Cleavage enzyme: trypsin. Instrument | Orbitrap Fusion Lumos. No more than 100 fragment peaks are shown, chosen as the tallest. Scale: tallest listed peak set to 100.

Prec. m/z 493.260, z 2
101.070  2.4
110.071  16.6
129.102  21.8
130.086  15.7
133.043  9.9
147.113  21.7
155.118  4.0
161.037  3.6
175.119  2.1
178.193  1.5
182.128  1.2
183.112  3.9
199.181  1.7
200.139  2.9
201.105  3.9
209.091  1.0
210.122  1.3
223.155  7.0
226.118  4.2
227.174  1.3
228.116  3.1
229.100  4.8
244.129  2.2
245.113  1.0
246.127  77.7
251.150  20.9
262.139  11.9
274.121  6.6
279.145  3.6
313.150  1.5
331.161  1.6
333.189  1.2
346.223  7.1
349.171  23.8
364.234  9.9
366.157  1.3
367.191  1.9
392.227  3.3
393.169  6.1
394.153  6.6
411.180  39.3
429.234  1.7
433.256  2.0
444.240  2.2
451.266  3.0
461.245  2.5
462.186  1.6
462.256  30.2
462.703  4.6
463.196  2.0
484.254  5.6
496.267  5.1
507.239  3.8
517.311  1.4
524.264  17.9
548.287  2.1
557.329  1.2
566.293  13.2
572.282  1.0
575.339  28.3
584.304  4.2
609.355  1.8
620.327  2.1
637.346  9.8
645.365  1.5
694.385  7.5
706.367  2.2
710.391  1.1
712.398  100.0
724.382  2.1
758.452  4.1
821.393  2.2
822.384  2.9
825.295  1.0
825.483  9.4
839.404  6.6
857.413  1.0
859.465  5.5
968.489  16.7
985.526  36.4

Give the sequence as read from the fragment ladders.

A precursor at m/z 493.260 with charge 2+ means a neutral mass of 984.505 Da.

y series read C-terminus first; origin at water plus a proton (19.018):
y1 147.113: +128.095 = K
y2 262.139: +115.026 = D
y3 349.171: +87.032 = S
y4 462.256: +113.085 = L/I
y5 575.339: +113.083 = L/I
y6 712.398: +137.059 = H
y7 825.483: +113.085 = L/I
MH+ minus the last y ion: 160.03 = C(+57.02)

Reading from the N-terminal end, the b series starts at a proton (1.007):
b2 274.121: +273.114 = tentatively C(+57.02) + L/I, or S + W, order unknown
b3 411.180: +137.059 = H
b4 524.264: +113.084 = L/I
b5 637.346: +113.082 = L/I
b6 724.382: +87.036 = S
b7 839.404: +115.022 = D
From the last b ion to the whole peptide (MH+ - H2O): 128.10 = K

The matching sequence is C(cam)IHLLSDK, which has a calculated mass of 984.506 Da. Telling L from I takes more than these masses.

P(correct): 0.99
Fragment assignments: imm H at 110.071 | y1-H2O at 129.102 | y1-NH3 at 130.086 | a1 at 133.043 | y1 at 147.113 | LL-CO internal at 199.181 | IH-CO internal at 223.155 | LL internal at 227.174 | y2-H2O at 244.129 | y2-NH3 at 245.113 | a2 at 246.127 | IH internal at 251.150 | y2 at 262.139 | b2 at 274.121 | y3-H2O at 331.161 | y3 at 349.171 | IHL internal at 364.234 | b3-H2O at 393.169 | b3 at 411.180 | LLSD internal at 429.234 | y4-H2O at 444.240 | HLLS internal at 451.266 | y4 at 462.256 | p-H2O++ at 484.254 | a4 at 496.267 | b4 at 524.264 | y5-H2O at 557.329 | y5 at 575.339 | a5 at 609.355 | b5 at 637.346 | y6-H2O at 694.385 | b6-H2O at 706.367 | y6 at 712.398 | b6 at 724.382 | b7-H2O at 821.393 | y7 at 825.483 | b7 at 839.404